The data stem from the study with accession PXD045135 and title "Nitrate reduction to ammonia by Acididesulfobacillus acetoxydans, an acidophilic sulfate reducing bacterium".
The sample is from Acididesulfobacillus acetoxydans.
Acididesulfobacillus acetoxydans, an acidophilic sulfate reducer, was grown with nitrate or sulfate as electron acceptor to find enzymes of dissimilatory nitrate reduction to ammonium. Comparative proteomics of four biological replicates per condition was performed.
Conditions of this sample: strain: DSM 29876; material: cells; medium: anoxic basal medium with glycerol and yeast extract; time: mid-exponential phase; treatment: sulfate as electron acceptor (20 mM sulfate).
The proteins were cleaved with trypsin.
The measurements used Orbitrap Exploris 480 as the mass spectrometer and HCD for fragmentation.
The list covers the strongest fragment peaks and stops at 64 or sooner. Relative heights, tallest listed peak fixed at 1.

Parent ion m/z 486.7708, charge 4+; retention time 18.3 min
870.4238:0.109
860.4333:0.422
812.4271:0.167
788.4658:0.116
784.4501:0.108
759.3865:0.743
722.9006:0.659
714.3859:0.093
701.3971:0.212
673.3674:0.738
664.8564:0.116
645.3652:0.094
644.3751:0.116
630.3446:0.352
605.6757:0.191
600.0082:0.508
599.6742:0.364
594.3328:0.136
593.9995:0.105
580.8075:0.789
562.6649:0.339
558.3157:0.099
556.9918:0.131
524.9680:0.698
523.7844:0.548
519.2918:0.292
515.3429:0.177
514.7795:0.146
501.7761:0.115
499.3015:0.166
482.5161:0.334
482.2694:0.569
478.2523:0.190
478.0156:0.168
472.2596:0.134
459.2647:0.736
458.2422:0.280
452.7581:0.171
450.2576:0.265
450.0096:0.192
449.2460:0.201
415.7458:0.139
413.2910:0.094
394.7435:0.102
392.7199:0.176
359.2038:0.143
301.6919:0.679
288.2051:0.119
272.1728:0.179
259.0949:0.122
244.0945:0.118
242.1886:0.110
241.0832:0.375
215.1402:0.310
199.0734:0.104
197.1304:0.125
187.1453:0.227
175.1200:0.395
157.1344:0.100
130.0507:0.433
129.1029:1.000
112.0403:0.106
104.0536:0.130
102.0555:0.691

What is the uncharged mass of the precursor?
Take the m/z, subtract 1.00728, multiply what remains by 4, and you get 1943.054 Da.

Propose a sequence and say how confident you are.
(+42.01)-SEIKVGKNESLDSALRR
Certainty: 0.98
Alternative assignments: none in contention

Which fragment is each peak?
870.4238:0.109 unknown
860.4333:0.422 unknown
812.4271:0.167 unknown
788.4658:0.116 unknown
784.4501:0.108 unknown
759.3865:0.743 unknown
722.9006:0.659 y13++
714.3859:0.093 y13-NH3++
701.3971:0.212 unknown
673.3674:0.738 y12++
664.8564:0.116 y12-NH3++
645.3652:0.094 unknown
644.3751:0.116 unknown
630.3446:0.352 unknown
605.6757:0.191 y16+++
600.0082:0.508 unknown
599.6742:0.364 unknown
594.3328:0.136 unknown
593.9995:0.105 unknown
580.8075:0.789 y10++
562.6649:0.339 y15+++
558.3157:0.099 unknown
556.9918:0.131 unknown
524.9680:0.698 y14+++
523.7844:0.548 y9++
519.2918:0.292 unknown
515.3429:0.177 y4
514.7795:0.146 y9-H2O++
501.7761:0.115 unknown
499.3015:0.166 unknown
482.5161:0.334 parent-NH3++++
482.2694:0.569 y13+++
478.2523:0.190 unknown
478.0156:0.168 unknown
472.2596:0.134 unknown
459.2647:0.736 y8++
458.2422:0.280 unknown
452.7581:0.171 unknown
450.2576:0.265 y8-H2O++
450.0096:0.192 unknown
449.2460:0.201 y12+++
415.7458:0.139 y7++
413.2910:0.094 int(KVGK)
394.7435:0.102 unknown
392.7199:0.176 unknown
359.2038:0.143 y6++
301.6919:0.679 y5++
288.2051:0.119 unknown
272.1728:0.179 unknown
259.0949:0.122 b2
244.0945:0.118 int(NE)
242.1886:0.110 int(IK)
241.0832:0.375 b2-H2O
215.1402:0.310 unknown
199.0734:0.104 unknown
197.1304:0.125 unknown
187.1453:0.227 unknown
175.1200:0.395 y1
157.1344:0.100 unknown
130.0507:0.433 b1
129.1029:1.000 unknown
112.0403:0.106 unknown
104.0536:0.130 unknown
102.0555:0.691 a1
Likely interfering peptide: LTEMNLPR [z=2] - b2 215.1402, y2 272.1728, y4 499.3015, y5 630.3446, y6 759.3865, y7 860.4333